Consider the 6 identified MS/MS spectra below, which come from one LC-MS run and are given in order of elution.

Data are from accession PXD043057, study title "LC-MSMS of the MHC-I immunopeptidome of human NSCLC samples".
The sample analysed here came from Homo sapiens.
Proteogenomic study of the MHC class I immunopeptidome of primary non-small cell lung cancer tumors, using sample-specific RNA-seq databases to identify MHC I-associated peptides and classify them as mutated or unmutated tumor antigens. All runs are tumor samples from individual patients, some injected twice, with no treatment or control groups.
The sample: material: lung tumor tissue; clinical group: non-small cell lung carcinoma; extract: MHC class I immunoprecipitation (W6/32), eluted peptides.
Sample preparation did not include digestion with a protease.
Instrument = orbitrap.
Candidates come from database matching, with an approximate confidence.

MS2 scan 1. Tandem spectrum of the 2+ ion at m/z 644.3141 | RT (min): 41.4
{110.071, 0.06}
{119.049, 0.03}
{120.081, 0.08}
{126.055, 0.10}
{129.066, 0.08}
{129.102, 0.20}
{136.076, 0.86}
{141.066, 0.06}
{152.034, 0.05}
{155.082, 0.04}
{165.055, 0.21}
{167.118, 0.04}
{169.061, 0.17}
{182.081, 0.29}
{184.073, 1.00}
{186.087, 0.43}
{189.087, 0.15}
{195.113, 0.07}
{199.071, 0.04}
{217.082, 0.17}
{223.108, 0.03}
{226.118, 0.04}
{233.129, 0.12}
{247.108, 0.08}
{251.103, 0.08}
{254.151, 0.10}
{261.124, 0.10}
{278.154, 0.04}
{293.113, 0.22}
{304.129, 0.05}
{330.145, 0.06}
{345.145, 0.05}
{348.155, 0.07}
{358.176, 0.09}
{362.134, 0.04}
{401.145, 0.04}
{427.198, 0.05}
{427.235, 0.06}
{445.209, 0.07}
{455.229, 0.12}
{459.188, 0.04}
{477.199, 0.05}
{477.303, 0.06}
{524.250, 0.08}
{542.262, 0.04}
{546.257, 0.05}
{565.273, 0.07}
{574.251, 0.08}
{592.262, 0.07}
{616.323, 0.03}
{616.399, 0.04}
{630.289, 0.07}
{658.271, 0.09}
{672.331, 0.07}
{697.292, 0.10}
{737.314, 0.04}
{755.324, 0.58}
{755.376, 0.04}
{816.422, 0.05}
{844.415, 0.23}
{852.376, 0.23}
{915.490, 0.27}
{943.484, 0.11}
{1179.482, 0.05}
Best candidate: SLRAEDTAVYY
Match probability: 90%
Other possibilities: nothing close
Modified residues: none | Molecular formula: C57H86N14O20 | Calculated monoisotopic mass: 1286.6143 Da | Precursor mass error: -0.5 ppm
Fragment ions: y1 = 182.081, y2 = 345.145, b6 = 672.331, b8 = 844.415, b9 = 943.484, a8 = 816.422, a9 = 915.490, immonium Y = 136.076
Likely co-fragmented peptide: GQYSPPPYSEY, 2+, precursor 644.28. Ions: b2 = 186.087, b6 = 630.289, y5 = 658.271, y6 = 755.324, y7 = 852.376

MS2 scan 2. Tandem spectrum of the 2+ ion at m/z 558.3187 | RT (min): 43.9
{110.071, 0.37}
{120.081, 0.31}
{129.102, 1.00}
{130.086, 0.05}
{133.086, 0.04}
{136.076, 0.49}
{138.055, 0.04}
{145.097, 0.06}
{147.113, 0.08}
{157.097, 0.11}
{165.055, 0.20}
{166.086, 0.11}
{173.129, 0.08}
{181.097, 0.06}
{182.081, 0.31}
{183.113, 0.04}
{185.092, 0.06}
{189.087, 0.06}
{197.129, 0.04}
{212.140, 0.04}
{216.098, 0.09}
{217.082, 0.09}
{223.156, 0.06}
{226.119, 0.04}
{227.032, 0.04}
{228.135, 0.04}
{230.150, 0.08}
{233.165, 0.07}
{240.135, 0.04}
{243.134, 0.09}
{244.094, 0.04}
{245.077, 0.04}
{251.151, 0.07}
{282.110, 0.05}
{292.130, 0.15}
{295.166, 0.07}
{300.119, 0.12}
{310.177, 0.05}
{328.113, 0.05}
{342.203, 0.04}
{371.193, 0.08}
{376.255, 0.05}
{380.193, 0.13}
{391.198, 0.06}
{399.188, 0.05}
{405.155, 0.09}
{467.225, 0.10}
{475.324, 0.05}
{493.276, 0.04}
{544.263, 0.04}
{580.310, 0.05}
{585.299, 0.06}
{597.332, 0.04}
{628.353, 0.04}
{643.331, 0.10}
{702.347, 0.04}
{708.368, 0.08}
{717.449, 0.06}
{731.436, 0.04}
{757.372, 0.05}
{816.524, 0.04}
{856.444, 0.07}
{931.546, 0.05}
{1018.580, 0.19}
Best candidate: PSDVLEVTKK
Match probability: 90%
Other possibilities: nothing close
Modified residues: none | Molecular formula: C49H86N12O17 | Calculated monoisotopic mass: 1114.6234 Da | Precursor mass error: -0.5 ppm
Fragment ions: y1 = 147.113, y3 = 376.255, y4 = 475.324, y6 = 717.449, y7 = 816.524, y8 = 931.546, y9 = 1018.580, b2 = 185.092, b3 = 300.119, b4 = 399.188, y1-H2O = 129.102, y1-NH3 = 130.086, b3-H2O = 282.110, a2 = 157.097, a4 = 371.193

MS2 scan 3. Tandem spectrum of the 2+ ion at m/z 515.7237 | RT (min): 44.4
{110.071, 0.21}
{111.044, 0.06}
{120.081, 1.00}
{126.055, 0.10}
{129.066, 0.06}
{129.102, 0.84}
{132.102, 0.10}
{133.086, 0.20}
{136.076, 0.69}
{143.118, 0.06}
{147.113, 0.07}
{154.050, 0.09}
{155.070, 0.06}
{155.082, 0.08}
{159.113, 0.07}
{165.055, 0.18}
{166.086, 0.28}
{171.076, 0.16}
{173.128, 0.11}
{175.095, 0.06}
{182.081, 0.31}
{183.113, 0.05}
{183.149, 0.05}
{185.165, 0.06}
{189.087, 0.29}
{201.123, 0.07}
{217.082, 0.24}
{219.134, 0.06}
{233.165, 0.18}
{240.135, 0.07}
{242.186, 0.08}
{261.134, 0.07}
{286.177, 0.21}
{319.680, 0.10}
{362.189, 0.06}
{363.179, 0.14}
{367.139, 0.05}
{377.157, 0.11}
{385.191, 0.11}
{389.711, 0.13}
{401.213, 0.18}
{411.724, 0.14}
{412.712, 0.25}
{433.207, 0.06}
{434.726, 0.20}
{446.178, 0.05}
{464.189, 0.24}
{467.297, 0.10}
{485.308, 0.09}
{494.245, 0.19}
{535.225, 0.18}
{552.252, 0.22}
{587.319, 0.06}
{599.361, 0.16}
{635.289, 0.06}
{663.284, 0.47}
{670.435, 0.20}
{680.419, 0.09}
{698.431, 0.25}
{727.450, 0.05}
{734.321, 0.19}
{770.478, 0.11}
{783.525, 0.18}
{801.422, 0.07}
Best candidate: (pyro)-QQHSAQAMF
Match probability: 99%
Other possibilities: nothing close
Modified residues: cyclisation to pyroglutamate on the N-terminus | Molecular formula: C44H63N13O14S | Calculated monoisotopic mass: 1029.4338 Da | Precursor mass error: -0.9 ppm
Fragment ions: y1 = 166.086, b3 = 377.157, b4 = 464.189, b5 = 535.225, b6 = 663.284, b7 = 734.321, b4-H2O = 446.178, a6 = 635.289, immonium H = 110.071, immonium F = 120.081

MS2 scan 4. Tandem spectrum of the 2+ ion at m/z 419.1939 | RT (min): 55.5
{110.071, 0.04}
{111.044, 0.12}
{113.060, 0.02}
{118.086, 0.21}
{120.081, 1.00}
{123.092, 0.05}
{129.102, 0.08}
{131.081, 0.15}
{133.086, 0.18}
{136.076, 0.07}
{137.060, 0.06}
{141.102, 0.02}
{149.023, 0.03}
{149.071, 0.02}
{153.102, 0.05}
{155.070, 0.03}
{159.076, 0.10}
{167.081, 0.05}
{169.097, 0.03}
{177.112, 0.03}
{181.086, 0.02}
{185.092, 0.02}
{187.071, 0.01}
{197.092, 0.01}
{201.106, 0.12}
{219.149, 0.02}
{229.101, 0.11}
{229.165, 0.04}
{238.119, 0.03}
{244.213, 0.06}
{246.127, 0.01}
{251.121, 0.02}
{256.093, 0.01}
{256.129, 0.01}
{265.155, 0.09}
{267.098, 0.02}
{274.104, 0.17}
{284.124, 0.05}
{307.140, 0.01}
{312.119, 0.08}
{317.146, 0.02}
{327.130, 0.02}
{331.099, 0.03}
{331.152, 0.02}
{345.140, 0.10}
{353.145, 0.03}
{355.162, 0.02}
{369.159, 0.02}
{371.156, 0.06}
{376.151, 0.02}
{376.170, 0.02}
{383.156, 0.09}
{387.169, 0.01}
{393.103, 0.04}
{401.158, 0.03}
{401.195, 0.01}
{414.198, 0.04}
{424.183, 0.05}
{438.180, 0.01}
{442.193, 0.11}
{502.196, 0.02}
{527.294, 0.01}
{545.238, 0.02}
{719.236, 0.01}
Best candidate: SADAPMFV
Match probability: 99%
Other possibilities: nothing close
Modified residues: none | Molecular formula: C37H56N8O12S | Calculated monoisotopic mass: 836.3738 Da | Precursor mass error: -0.7 ppm
Fragment ions: y1 = 118.086, y2 = 265.155, b2 = 159.076, b3 = 274.104, b4 = 345.140, b5 = 442.193, b3-H2O = 256.093, b4-H2O = 327.130, b5-H2O = 424.183, a2 = 131.081, a4 = 317.146, a5 = 414.198, internal AP-CO = 141.102, internal AP = 169.097, internal AD = 187.071, internal PM-CO = 201.106, internal PM = 229.101, internal DAP = 284.124, internal ADAP = 355.162, internal PMF = 376.170, immonium F = 120.081

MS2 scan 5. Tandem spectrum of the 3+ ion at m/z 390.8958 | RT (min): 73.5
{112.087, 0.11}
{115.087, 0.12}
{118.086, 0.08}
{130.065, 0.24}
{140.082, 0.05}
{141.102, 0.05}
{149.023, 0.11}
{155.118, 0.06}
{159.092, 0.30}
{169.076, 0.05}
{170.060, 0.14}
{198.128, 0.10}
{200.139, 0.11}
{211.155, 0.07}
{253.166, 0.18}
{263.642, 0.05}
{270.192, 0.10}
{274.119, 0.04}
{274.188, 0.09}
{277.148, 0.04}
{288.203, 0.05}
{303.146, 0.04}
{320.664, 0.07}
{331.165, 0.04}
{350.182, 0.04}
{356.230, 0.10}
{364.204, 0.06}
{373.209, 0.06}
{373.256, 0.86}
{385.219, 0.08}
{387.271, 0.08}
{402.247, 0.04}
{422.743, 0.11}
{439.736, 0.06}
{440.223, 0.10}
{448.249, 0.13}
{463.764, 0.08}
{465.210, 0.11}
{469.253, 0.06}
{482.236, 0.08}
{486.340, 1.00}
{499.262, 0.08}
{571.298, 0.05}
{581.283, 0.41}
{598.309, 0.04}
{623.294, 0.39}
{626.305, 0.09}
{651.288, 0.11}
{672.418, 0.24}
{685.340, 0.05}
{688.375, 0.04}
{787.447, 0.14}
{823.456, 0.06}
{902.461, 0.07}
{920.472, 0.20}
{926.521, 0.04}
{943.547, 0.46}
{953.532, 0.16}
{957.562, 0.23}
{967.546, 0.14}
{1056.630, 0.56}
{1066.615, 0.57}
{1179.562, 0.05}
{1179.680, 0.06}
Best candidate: NLRDWLRVV
Match probability: 99%
Other possibilities: nothing close
Modified residues: none | Molecular formula: C53H87N17O13 | Calculated monoisotopic mass: 1169.6669 Da | Precursor mass error: -1.2 ppm
Fragment ions: y1 = 118.086, y3 = 373.256, y4 = 486.340, y5 = 672.418, y6 = 787.447, y7 = 943.547, y8 = 1056.630, b4 = 499.262, b5 = 685.340, y3-NH3 = 356.230, y7-NH3 = 926.521, y7-NH3 2+ = 463.764, b4-NH3 = 482.236, b7-NH3 2+ = 469.253, a2 = 200.139, precursor-NH3 3+ = 385.219, internal LR = 270.192, internal LRDW = 571.298, immonium R-NH3 = 112.087, immonium W = 159.092

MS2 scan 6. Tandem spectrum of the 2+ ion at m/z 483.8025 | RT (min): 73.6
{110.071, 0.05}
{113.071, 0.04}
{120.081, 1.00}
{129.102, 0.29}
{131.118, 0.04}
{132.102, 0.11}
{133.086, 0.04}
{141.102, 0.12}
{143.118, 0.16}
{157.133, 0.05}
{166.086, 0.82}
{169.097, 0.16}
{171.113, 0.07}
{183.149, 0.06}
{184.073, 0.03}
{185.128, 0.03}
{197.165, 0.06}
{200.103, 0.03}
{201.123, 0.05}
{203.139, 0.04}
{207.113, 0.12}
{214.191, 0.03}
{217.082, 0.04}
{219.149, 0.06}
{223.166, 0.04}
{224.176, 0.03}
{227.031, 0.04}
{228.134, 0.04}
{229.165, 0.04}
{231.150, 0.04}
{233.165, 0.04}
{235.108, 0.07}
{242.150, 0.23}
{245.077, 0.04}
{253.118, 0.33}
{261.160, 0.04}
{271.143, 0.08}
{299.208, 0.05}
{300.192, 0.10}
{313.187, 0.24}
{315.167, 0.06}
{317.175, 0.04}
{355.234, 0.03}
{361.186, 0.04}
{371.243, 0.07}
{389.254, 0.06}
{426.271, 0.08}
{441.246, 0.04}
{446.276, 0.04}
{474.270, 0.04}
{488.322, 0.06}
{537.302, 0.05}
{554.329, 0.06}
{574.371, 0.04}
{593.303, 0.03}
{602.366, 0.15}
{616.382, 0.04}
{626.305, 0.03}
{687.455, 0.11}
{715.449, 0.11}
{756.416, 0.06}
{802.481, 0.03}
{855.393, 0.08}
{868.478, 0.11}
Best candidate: IQAIQLPAL
Match probability: 90%
Other possibilities: nothing close
Modified residues: none | Molecular formula: C45H79N11O12 | Calculated monoisotopic mass: 965.5910 Da | Precursor mass error: -0.5 ppm
Fragment ions: y1 = 132.102, y2 = 203.139, y3 = 300.192, b2 = 242.150, b3 = 313.187, b4 = 426.271, b5 = 554.329, y2-H2O = 185.128, b5-NH3 = 537.302
Likely co-fragmented peptide: KLFVGGLSF, 2+, precursor 484.28. Ions: y1 = 166.086, y2 = 253.118, b3 = 389.254, b4 = 488.322, b6 = 602.366, b7 = 715.449, b8 = 802.481